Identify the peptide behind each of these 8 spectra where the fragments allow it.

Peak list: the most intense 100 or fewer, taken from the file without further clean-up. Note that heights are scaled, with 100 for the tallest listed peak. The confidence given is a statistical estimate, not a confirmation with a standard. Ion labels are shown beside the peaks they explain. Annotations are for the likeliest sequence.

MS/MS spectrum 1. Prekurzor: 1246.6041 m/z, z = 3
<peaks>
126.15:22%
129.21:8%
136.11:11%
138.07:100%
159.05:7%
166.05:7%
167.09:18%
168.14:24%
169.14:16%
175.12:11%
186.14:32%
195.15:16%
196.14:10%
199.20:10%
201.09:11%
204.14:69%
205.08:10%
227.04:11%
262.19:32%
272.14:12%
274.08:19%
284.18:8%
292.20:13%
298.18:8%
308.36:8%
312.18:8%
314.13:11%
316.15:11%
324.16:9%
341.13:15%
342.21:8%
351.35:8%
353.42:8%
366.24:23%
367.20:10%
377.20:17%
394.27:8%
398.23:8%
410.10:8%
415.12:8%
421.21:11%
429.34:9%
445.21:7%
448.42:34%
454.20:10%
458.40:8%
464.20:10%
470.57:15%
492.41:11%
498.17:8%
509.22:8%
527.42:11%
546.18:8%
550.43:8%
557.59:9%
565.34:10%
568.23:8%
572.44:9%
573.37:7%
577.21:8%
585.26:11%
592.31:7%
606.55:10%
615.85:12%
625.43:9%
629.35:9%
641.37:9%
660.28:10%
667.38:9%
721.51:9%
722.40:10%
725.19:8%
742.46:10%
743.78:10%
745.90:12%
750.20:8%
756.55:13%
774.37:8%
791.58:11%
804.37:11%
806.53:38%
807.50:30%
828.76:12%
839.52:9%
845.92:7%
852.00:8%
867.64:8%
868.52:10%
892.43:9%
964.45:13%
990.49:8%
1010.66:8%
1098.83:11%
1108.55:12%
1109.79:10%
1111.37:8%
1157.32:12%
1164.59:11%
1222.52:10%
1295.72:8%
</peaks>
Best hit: unassigned

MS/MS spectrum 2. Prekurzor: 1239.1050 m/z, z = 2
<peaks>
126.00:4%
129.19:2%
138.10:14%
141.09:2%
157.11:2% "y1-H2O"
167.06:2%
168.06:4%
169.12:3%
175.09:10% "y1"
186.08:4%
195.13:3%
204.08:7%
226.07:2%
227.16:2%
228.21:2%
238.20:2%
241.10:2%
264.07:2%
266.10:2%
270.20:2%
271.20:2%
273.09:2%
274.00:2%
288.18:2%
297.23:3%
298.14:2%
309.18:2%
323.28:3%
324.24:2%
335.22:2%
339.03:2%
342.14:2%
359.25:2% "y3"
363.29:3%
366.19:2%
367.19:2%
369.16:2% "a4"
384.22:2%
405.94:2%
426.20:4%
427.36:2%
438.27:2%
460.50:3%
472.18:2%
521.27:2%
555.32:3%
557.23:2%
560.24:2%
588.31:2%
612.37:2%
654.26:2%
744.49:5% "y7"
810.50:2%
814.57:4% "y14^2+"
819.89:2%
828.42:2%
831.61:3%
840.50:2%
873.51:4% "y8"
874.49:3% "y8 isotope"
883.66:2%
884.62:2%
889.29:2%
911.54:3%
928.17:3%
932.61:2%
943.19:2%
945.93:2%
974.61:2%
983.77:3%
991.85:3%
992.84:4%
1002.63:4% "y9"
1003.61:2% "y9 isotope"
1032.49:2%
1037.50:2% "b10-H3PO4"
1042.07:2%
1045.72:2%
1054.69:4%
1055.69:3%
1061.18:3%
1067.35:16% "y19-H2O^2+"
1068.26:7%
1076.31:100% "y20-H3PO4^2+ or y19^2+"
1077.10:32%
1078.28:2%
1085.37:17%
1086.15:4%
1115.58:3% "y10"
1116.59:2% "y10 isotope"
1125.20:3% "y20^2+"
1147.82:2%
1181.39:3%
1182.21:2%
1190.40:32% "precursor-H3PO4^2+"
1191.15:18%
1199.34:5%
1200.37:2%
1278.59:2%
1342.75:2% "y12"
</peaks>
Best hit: LDPAQSAS[+79.9663]RENLLEEQGSIALR, probability 85%; alternatively LDPAQS[+79.9663]ASRENLLEEQGSIALR, probability 15%
The fragments leave the site open.
Formula: C100H170N31O40P
Calculated monoisotopic mass: 2476.1959 Da

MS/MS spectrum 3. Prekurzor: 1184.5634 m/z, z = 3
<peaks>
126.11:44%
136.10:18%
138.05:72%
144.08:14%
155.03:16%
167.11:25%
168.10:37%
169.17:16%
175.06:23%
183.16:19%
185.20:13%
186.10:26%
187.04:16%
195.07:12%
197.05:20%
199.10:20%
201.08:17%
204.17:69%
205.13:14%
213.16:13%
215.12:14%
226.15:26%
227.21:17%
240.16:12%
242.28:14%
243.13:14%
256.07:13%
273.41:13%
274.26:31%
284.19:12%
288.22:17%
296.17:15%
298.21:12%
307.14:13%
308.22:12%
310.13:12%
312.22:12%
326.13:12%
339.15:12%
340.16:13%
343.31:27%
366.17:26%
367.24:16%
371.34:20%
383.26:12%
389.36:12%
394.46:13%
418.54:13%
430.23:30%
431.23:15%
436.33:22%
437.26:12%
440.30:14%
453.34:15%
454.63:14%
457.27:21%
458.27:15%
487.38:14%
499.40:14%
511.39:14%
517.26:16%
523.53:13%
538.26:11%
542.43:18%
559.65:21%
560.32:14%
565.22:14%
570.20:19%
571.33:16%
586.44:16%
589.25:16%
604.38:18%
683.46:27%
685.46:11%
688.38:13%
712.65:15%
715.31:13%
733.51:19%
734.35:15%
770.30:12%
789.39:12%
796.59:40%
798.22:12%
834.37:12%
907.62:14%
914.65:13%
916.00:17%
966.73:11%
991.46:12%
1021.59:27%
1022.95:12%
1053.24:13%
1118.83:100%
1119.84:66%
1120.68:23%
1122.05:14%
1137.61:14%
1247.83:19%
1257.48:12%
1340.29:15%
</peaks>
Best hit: no confident match

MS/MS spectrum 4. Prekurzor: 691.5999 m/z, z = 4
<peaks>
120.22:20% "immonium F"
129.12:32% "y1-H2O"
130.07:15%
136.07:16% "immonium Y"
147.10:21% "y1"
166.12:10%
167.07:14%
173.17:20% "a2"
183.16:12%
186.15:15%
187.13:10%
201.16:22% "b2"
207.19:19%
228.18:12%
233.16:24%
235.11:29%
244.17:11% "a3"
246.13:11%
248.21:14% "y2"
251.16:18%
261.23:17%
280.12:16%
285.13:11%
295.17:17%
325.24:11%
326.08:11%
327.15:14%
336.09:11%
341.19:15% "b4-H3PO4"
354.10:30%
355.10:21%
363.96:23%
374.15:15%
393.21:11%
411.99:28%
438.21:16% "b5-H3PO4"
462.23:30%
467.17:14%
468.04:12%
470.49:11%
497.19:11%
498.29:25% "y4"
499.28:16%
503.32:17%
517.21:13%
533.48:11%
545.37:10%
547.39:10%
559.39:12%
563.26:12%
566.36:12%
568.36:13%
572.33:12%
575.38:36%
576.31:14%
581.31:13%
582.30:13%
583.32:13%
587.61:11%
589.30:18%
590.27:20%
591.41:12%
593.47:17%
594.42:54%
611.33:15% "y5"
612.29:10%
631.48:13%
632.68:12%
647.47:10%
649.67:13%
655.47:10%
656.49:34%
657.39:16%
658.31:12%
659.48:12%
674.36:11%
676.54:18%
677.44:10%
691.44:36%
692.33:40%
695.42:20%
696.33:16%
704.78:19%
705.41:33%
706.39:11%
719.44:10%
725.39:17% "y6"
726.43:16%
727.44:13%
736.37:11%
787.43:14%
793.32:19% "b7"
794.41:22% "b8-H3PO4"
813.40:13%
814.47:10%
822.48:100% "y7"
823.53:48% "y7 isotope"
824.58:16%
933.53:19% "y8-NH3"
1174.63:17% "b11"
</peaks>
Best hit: LSAS[+79.9663]PQEVGKPYLESFQPNLHITK, probability 80%; alternatively LSASPQEVGKPYLES[+79.9663]FQPNLHITK, probability 15%
The fragments leave the site open.

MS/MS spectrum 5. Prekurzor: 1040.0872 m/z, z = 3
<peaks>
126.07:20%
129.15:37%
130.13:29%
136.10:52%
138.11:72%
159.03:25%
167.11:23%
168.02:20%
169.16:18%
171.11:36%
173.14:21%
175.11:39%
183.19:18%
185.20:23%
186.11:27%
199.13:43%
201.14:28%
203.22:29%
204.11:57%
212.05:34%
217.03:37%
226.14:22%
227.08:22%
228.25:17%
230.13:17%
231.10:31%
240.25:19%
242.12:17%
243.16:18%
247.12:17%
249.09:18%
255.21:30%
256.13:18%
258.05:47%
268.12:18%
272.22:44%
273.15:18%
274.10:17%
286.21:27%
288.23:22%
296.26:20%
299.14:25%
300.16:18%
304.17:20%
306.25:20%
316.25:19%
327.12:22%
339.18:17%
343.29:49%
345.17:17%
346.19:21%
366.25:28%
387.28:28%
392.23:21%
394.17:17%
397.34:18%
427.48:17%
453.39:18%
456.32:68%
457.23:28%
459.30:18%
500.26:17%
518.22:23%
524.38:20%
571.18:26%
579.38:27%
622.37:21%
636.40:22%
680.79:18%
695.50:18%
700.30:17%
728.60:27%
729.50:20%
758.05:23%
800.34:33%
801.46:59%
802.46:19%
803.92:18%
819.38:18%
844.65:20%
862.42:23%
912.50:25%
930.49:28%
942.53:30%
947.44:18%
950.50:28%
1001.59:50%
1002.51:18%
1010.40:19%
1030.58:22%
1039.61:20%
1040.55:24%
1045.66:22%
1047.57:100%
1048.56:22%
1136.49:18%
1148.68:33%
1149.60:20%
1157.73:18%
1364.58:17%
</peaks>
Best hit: not identified

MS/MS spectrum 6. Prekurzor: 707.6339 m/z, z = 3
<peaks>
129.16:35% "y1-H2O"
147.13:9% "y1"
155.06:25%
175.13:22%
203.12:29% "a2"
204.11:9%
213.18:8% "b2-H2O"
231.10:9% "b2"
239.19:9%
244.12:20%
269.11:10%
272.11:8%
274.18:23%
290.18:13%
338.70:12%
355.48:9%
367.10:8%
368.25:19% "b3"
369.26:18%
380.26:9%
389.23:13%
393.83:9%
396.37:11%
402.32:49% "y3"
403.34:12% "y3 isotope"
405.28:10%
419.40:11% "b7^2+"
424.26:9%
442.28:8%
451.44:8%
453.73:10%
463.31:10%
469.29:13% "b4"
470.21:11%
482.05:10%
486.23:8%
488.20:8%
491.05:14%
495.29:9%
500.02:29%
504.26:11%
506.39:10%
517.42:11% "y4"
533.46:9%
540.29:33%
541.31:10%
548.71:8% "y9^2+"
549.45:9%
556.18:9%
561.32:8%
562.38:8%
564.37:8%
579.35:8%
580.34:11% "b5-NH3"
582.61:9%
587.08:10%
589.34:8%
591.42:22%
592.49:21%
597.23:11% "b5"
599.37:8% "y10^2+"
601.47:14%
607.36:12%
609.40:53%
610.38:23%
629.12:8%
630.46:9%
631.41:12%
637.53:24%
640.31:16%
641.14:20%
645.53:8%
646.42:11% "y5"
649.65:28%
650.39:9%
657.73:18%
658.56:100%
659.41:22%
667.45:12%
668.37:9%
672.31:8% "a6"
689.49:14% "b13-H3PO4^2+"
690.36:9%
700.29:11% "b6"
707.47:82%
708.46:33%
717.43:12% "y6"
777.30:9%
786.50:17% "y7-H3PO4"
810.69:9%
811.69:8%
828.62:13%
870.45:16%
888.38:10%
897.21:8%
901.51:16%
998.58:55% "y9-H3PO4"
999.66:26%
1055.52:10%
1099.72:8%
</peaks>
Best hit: VMHTQCHSTPDS[+79.9663]AEDVRK, probability 90%
Formula: C82H134N27O33PS2
Calculated monoisotopic mass: 2119.8816 Da

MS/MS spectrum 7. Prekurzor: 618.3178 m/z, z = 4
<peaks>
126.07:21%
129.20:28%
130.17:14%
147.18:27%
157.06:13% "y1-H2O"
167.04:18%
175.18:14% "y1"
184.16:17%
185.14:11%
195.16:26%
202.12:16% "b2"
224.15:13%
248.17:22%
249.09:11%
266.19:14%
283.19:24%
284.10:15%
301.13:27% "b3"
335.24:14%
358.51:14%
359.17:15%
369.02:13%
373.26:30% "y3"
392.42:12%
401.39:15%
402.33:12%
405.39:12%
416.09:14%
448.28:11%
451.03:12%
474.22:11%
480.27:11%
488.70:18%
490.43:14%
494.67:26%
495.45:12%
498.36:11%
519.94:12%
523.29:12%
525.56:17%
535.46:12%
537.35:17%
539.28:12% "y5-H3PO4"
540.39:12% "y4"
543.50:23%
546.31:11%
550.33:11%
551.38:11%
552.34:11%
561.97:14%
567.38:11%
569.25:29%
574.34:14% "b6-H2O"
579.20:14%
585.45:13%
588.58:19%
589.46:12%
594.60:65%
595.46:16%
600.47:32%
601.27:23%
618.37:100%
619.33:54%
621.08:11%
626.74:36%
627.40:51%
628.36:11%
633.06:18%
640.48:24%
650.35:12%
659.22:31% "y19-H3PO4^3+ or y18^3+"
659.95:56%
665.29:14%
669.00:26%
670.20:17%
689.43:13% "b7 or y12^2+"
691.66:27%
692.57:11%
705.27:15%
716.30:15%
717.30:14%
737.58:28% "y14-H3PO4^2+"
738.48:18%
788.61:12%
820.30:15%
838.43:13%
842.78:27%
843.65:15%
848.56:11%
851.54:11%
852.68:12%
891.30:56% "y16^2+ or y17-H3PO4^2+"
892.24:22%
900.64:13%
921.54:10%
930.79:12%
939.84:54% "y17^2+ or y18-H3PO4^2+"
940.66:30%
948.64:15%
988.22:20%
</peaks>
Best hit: NSVPPPPPLHGPPVRPHGPS[+79.9663]PTR, probability 98%
Formula: C108H169N34O31P
Calculated monoisotopic mass: 2469.2431 Da

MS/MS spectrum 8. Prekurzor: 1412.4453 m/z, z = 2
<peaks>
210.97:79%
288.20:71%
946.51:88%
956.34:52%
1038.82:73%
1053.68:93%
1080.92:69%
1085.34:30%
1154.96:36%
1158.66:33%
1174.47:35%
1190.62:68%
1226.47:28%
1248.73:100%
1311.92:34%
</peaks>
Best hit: no peptide assigned

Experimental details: The sample comes from Mus musculus. Measurements were performed with Orbitrap Fusion Lumos as the instrument. Fragment m/z values are accurate only to about 0.5.